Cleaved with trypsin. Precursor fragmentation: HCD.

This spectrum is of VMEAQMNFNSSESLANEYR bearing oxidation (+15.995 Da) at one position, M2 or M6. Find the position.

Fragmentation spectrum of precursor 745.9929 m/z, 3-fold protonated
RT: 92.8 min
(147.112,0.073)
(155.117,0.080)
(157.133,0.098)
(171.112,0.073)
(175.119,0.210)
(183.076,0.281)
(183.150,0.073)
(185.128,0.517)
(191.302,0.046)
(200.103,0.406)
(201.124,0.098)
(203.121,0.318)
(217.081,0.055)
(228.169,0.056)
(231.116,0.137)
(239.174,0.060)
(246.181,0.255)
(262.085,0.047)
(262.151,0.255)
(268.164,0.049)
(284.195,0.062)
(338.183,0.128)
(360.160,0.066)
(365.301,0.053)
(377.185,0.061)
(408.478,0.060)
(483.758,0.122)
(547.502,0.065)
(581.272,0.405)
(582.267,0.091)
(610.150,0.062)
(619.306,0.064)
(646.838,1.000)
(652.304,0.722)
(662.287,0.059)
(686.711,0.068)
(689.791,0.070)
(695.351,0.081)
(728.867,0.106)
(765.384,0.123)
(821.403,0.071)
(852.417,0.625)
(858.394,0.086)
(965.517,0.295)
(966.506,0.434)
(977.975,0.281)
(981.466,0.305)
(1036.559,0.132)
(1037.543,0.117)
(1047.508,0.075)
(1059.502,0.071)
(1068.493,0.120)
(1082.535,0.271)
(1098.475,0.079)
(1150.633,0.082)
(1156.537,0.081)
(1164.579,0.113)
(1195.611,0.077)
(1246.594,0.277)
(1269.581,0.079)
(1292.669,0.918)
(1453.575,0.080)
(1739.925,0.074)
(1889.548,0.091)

So it is M6: VMEAQM(+15.99)NFNSSESLANEYR. Agreement with b2 at 231.116 and b3 at 360.160 is found for M6 but not for M2.

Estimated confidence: 99%
Annotated peaks:
| m/z | ion |
|---|---|
| 175.119 | y1 |
| 338.183 | y2 |
| 581.272 | y4 |
| 652.304 | y5 |
| 765.384 | y6 |
| 852.417 | y7 |
| 981.466 | y8 |
| 1068.493 | y9 |
| 1269.581 | y11 |
| 231.116 | b2 |
| 360.160 | b3 |
| 1453.575 | b13-H2O |
| 203.121 | a2 |